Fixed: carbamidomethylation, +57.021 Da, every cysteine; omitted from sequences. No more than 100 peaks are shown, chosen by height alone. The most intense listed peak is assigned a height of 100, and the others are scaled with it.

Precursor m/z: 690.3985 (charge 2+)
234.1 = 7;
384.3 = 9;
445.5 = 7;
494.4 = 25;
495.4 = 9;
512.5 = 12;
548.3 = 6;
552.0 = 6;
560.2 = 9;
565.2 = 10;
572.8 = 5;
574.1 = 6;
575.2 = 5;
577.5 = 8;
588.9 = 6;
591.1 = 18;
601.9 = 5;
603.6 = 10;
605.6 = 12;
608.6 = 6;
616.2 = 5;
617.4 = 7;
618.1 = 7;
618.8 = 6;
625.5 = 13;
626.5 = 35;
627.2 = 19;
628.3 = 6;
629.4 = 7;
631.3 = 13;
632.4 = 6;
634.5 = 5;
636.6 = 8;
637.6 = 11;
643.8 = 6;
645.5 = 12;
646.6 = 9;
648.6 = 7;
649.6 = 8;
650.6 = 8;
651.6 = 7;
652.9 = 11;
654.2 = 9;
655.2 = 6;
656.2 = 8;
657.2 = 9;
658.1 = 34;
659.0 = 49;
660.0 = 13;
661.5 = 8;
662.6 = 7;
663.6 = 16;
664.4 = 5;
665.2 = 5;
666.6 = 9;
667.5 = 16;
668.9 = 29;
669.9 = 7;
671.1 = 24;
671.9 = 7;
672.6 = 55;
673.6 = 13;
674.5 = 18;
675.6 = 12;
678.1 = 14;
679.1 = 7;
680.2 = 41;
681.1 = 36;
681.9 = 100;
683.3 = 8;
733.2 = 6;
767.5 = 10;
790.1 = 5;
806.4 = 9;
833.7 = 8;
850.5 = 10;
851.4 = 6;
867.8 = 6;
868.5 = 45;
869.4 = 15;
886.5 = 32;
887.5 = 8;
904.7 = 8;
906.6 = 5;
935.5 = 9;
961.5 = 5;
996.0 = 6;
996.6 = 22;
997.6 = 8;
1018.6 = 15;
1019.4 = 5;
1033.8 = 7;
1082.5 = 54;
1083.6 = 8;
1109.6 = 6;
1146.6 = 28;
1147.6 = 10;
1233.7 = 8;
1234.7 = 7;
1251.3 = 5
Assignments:
- y8, 868.5
- y12^2, 626.5
- b9, 886.5
- b11, 1146.6
- y4 or b5-H2O, 494.4
- y9, 996.6
- y11^2, 591.1
- b7-NH3, 667.5
- y8+i, 869.4
- b5, 512.5
- b11+i, 1147.6
- y8-H2O, 850.5
- y7, 767.5
- b4, 384.3
- b9+i, 887.5
- y9+i, 997.6
- b12, 1233.7
- y2, 234.1
- b10, 1033.8
- y10, 1109.6
Assignment: KAALKTASDFISK
Reliability: 0.99
Mods: none
Theoretical neutral mass: 1378.7820 Da
Precursor mass error: +0.3 ppm
Stretches of unproven order: A7-D9

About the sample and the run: The biological source of the sample is Mus musculus. Sample conditions: run type: fraction series; material: bone marrow-derived macrophage conditioned medium; medium: serum-free medium; time: 24 hours culture; extract: SDS-PAGE gel slices, in-gel trypsin digest. Peptides were generated by digestion with trypsin. The mass spectrometer used for acquisition was LTQ Orbitrap. Fragments were measured at unit resolution, so match them within 0.5 m/z.